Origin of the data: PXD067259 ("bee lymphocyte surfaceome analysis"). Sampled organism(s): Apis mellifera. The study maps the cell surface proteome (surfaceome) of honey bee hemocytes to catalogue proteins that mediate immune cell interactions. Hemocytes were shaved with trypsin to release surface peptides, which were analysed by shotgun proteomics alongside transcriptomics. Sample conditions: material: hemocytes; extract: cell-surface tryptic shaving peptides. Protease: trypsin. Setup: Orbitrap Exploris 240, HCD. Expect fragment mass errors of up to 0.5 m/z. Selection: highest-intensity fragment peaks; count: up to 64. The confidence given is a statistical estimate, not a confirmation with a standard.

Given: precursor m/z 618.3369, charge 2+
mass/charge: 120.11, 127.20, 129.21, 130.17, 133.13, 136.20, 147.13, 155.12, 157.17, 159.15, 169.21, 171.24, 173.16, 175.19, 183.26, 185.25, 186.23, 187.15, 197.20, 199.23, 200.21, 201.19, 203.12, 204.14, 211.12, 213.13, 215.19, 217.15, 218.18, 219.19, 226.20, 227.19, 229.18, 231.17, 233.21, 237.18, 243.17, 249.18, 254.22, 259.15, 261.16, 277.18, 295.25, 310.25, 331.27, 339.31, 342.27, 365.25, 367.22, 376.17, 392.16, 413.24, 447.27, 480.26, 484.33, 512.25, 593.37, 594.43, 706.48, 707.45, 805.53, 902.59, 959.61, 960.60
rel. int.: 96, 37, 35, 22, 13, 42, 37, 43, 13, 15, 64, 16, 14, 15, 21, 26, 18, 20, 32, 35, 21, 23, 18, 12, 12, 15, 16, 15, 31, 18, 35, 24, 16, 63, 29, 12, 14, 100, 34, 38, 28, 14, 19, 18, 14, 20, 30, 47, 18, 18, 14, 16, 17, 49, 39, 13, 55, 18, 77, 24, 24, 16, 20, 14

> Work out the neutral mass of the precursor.
Evaluating 2 × (m/z − 1.00728) gives 1234.659 Da.

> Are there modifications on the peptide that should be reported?
None to report.

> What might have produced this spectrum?
EFGPVIIDFAK
Chance of being right: 99%
Next best: nothing close

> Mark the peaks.
imm F 120.11, y1-H2O 129.21, y1 147.13, y2-NH3 201.19, y2 218.18, a2 249.18, b2-H2O 259.15, b2 277.18, y3 365.25, b4-H2O 413.24, y4 480.26, b5-H2O 512.25, y5 593.37, y5 isotope 594.43, y6 706.48, y6 isotope 707.45, y7 805.53, y8 902.59, y9 959.61, y9 isotope 960.60

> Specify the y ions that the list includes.
y1, y2, y3, y4, y5, y6, y7, y8 and y9.